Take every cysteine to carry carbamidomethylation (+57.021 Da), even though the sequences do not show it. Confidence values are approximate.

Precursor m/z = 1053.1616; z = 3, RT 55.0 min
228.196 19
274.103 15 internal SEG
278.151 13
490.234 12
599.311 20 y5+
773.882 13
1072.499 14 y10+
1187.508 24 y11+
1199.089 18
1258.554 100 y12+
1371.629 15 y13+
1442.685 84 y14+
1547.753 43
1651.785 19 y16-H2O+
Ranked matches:
1. MSEGLDEGPILMSQQVAIADDDTAASLHDK, uncertain, 60%
Observed mass: 3156.463 Da

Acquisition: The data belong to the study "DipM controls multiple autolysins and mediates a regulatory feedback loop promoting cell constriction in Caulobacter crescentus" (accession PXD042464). Source species: Caulobacter vibrioides. The sample: strain: NA1000 derivative; material: cells; extract: anti-FLAG co-immunoprecipitation after formaldehyde crosslinking. The proteins had been digested by trypsin. Mass spectrometer Q Exactive Plus, fragmentation HCD.